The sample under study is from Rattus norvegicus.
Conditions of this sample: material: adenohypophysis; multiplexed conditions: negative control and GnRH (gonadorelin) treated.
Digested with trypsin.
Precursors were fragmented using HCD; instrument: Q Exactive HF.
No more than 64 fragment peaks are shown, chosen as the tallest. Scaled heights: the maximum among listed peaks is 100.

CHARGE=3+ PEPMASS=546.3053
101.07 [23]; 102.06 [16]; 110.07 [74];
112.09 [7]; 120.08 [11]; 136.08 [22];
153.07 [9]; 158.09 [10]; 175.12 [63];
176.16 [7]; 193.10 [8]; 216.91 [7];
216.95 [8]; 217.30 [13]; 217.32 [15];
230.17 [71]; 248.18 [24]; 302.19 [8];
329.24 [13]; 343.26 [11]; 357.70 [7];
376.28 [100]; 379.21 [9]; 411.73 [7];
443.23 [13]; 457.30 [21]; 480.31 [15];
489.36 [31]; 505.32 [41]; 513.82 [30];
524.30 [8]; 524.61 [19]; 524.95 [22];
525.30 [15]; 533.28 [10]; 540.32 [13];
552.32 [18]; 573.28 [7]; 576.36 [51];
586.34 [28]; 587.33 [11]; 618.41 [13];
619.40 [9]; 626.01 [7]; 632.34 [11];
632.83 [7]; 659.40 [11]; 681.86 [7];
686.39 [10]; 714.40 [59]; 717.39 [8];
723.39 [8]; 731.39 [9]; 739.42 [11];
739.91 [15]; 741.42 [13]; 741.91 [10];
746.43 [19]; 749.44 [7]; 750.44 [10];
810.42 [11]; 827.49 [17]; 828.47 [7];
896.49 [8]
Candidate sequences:
  [+229.1629]-VQEQLSM[+15.9949]AEK[+229.1629]: 0.99
Mods: a TMT 6/10/11-plex tag on the N-terminus, oxidation on M7 and a TMT 6/10/11-plex tag on K10
Explained intensity: 40%
Protein match: Leucine zipper transcription factor-like protein 1 (Lztfl1, Q562C6)
Order not fixed by the main ion series: none
Explained peaks: 101.07 [imm(Q)], 102.06 [imm(E)], 230.17 [tag ion], 329.24 [b1], 376.28 [y1], 457.30 [b2], 505.32 [y2], 576.36 [y3], 586.34 [b3], 714.40 [b4], 723.39 [y4], 746.43 [y5-CH4SO], 810.42 [y5], 827.49 [b5]